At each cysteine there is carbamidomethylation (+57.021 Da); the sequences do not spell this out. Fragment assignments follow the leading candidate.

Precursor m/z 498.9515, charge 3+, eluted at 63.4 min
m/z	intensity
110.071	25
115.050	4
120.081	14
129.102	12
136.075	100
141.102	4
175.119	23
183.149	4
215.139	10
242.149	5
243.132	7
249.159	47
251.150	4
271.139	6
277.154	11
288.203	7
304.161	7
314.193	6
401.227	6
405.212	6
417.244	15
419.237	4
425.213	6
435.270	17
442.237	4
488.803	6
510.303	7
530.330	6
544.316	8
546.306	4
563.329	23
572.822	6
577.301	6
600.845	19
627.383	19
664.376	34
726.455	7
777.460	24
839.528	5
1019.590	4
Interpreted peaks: immonium F (120.081) | immonium Y (136.075) | y1 (175.119) | LT internal (215.139) | LQ internal (242.149) | a2 (249.159) | b2 (277.154) | y2 (288.203) | b3 (405.212) | y3 (435.270) | QAK(gg) internal (442.237) | y7++ (510.303) | y4-NH3 (546.306) | y4 (563.329) | y9-H2O++ (600.845) | y5 (664.376) | y6 (777.460) | y7 (1019.590)
Proposed peptides: {"YLQAK(gg)LTQFLR": "99%"}
Elemental formula: C69H111N19O18
Theoretical neutral mass: 1493.8354 Da
Precursor error: -1.9 ppm
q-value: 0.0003
Protein match: NEDD8 ultimate buster 1 (Nub1, P54729)
Location: 6-16
Order taken from the database: Y1-L2

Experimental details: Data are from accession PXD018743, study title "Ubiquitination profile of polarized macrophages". The sample comes from Mus musculus. Recorded for this sample: material: macrophages; treatment: vehicle (PBS); extract: K-ε-GG ubiquitin remnant peptide enrichment. The proteins had been digested by trypsin. Spectra were acquired by HCD fragmentation; the instrument was Q Exactive.